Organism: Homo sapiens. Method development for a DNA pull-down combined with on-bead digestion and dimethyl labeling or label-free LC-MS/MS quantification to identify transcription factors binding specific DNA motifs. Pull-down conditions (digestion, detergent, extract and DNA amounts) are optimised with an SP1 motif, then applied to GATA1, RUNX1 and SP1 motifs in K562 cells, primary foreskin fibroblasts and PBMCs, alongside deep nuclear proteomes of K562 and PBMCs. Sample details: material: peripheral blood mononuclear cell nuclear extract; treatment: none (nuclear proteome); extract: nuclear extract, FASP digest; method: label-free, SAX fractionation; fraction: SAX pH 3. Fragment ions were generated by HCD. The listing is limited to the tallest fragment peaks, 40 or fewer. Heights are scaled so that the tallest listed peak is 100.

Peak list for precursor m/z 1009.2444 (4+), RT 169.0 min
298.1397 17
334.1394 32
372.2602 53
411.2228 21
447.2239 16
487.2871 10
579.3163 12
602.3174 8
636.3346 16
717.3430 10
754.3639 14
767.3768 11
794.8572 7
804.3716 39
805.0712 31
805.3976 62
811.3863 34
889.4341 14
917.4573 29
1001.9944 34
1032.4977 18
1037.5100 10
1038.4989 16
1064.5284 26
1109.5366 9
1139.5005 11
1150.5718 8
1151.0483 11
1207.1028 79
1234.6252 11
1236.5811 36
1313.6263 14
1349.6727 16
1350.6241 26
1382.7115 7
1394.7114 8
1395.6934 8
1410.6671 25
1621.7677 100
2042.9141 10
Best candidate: (ac)-M(ox)VYDAC(cam)RIIRERIPEAPAGPPSDFGLFLSDDDPKK
Chance of being right: 90%
Chemical formula: C178H277N47O56S2
Calculated monoisotopic mass: 4032.9714 Da
Backbone bonds with an ion: 14 of 34
Source protein: Talin-1 (TLN1, Q9Y490)
Position in protein: 24-58
Order not shown by the fragments: M1-R10, E11-R12, P14-E15, P17-G19, P20-F24, G25-L26, P33-K35
Peak assignments: {"1207.10": "y23²⁺", "372.26": "y3", "804.37": "y7", "1001.99": "y19²⁺", "805.07": "y23³⁺", "917.46": "y8", "1064.53": "y9", "411.22": "IPEA internal", "298.14": "PEA internal", "1349.67": "y25²⁺", "889.43": "y16²⁺", "1234.63": "y11", "767.38": "y22³⁺", "487.29": "y4", "1037.51": "y20²⁺", "717.34": "y6", "602.32": "y5", "1150.57": "y22²⁺"}